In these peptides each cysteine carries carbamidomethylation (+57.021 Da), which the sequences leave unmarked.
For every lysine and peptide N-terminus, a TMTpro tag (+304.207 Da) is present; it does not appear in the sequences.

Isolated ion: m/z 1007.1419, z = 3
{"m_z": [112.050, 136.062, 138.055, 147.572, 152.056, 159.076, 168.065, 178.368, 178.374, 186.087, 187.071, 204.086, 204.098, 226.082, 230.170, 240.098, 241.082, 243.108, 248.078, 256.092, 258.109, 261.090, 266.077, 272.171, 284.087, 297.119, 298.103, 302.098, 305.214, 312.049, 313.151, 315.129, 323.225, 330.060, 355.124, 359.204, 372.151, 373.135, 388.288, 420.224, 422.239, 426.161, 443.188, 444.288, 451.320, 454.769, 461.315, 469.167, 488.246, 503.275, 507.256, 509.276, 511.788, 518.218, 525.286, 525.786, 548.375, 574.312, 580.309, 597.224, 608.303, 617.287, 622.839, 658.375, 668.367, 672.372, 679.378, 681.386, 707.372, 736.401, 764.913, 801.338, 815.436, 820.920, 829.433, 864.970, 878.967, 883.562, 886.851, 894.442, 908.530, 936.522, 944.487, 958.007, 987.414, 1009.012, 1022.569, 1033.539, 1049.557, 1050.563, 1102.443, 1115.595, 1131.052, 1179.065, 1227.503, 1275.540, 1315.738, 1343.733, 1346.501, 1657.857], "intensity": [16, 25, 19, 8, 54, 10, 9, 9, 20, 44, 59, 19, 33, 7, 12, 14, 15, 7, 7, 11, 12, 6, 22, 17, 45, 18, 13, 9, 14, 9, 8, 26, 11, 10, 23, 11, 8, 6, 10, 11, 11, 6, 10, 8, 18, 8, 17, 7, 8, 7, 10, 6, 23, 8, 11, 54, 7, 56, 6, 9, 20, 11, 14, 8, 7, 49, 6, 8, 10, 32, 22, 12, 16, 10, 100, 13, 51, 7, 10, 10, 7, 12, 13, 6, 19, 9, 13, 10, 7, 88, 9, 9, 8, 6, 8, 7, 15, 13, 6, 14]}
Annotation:
- 186.09: y2-H2O
- 187.07: y2-NH3
- 204.10: y2
- 240.10: internal EQ-H2O
- 243.11: internal NQ
- 258.11: internal EQ
- 261.09: internal ME
- 305.21: tag ion
- 315.13: y3-H2O
- 372.15: y4-H2O
- 373.14: y4-NH3
- 422.24: internal PPVQ
- 443.19: y5-H2O
- 461.32: b1
- 518.22: y6
- 525.79: b6²⁺
- 574.31: b7²⁺
- 608.30: internal PPVQGE
- 622.84: b8²⁺
- 672.37: b9²⁺
- 736.40: b10²⁺
- 764.91: b11²⁺
- 820.92: b12-NH3²⁺
- 829.43: b12²⁺
- 878.97: b13²⁺
- 908.53: a5
- 936.52: b5
- 944.49: b14²⁺
- 1009.01: b15²⁺
- 1022.57: a6
- 1033.54: b6-NH3
- 1050.56: b6
- 1179.07: b19-NH3²⁺
- 1315.74: a9
- 1343.73: b9
- 1657.86: b12
Proposed sequence: RPQYSNPPVQGEVMEGADNQGAGEQG (very strong, 99%)
Mods: only the fixed ones; Formula: C119[13C]7H196N36[15N]2O46S; Monoisotopic mass: 3018.4062 Da; Share of listed intensity explained: 53%; Bond coverage: 14 of 25; Protein match: Y-box-binding protein 1 (Ybx1, P62960); Taxon: Mus musculus; Precursor neutral mass: 3018.404 Da

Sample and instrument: Material from Mus musculus was analysed. Conditions of this sample: material: pancreas tissue; extract: phosphopeptide enrichment (Fe-NTA). Enzyme: trypsin. The mass spectrometer used was Orbitrap Fusion Lumos, with HCD as the fragmentation method.